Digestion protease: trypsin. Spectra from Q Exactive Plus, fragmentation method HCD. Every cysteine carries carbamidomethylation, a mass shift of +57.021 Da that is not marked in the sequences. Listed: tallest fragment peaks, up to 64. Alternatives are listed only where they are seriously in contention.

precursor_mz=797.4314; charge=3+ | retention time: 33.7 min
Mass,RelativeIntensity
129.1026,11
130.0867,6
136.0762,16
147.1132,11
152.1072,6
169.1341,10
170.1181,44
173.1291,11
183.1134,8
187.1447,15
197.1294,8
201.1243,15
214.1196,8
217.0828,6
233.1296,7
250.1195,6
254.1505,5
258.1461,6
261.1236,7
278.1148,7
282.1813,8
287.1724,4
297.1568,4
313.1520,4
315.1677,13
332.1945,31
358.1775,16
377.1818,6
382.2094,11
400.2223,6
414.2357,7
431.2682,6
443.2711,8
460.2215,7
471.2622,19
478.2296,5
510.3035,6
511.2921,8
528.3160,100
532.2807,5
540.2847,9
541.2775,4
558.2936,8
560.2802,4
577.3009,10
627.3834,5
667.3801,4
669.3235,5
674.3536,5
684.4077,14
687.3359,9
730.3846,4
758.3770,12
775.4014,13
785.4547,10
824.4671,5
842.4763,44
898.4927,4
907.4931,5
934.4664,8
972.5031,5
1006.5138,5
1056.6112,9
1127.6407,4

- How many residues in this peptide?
  22 residues.

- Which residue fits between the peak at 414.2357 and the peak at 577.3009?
  The two peaks differ by 163.0652; this matches tyrosine (Y), residue mass 163.0633.

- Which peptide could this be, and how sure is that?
  VTVNYPPYISEAK[hydroxyisobutyryl]GTGVPVGQK 0.90

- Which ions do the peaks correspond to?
  129.1026 -> y1-H2O, 130.0867 -> y1-NH3, 136.0762 -> imm Y, 147.1132 -> y1, 169.1341 -> internal VP-CO, 173.1291 -> a2, 183.1134 -> b2-H2O, 197.1294 -> internal VP, 201.1243 -> b2, 214.1196 -> internal VN, 217.0828 -> internal SE, 233.1296 -> internal YP-CO, 250.1195 -> internal NY-CO, 254.1505 -> internal GVP, 258.1461 -> y2-NH3, 261.1236 -> internal YP, 278.1148 -> internal NY, 282.1813 -> b3-H2O, 315.1677 -> y3-NH3, 332.1945 -> y3, 358.1775 -> internal YPP, 377.1818 -> internal VNY, 382.2094 -> internal PVGQ, 414.2357 -> b4, 471.2622 -> internal PPYI, 478.2296 -> internal TVNY, 511.2921 -> y5-NH3, 528.3160 -> y5, 558.2936 -> internal PPYIS, 577.3009 -> b5, 627.3834 -> y6, 667.3801 -> y7-NH3, 674.3536 -> b6, 684.4077 -> y7, 687.3359 -> internal PPYISE, 785.4547 -> y8, 824.4671 -> y9-H2O, 842.4763 -> y9, 898.4927 -> y17-H2O++, 907.4931 -> y17++, 934.4664 -> b8, 1056.6112 -> y10, 1127.6407 -> y11

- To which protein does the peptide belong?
  Neurotrimin (Ntm, Q99PJ0), residues 217 to 238.

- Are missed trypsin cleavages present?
  No missed sites.

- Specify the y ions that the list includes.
  y1, y3, y5, y6, y7, y8, y9, y10, y11 and y17.

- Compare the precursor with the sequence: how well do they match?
  Referenced to the computed m/z of 797.4249, the error is +8.1 ppm.